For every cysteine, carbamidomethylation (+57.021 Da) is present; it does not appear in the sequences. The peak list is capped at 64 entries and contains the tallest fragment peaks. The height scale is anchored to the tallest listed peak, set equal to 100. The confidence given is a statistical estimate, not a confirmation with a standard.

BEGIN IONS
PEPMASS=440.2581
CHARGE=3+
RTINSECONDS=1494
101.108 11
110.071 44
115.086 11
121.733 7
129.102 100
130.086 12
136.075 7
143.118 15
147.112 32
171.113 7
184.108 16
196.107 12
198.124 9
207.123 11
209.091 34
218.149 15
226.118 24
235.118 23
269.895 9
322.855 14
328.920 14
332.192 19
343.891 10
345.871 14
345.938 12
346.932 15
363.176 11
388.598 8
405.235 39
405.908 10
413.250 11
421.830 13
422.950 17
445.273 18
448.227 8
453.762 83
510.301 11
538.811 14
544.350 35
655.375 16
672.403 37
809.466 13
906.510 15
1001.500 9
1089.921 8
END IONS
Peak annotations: 147.112 (y1) | 218.149 (y2) | 332.192 (y3) | 445.273 (y4) | 544.350 (y5) | 672.403 (y6) | 809.466 (y7) | 405.235 (y7^2) | 906.510 (y8) | 453.762 (y8^2) | 538.811 (y10^2) | 413.250 (b4) | 510.301 (b5) | 129.102 (y1-H2O) | 130.086 (y1-NH3) | 655.375 (y6-NH3) | 226.118 (b2-NH3) | 198.124 (b4-H2O^2) | 143.118 (int GI-CO) | 171.113 (int GI) | 207.123 (int PH-CO) | 235.118 (int PH) | 363.176 (int PHQ) | 101.108 (immonium K) | 110.071 (immonium H)
Sequences that fit:
1) NKGIPHQVLNAK | 0.99
Formula: C58H99N19O16
Calculated monoisotopic mass: 1317.7517 Da
Share of listed intensity explained: 72%
Bond coverage: 9 of 11
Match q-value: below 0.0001
Protein: Protein translocase subunit SecA (secA, A0ABM5M1H7)
Protein positions: 451-462
Protein's organism: Bacillus atrophaeus
Measured neutral mass: 1317.752 Da
Order not shown by the fragments: N1-K2, G3-I4

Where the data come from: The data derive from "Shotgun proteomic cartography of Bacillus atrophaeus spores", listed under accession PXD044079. organism=Bacillus atrophaeus ATCC 9372. Sample details: strain: ATCC 9372; material: spores; extract: SDS-PAGE single band, trypsin digest. Enzyme used for proteolysis: trypsin. Instrument of acquisition: Q Exactive HF.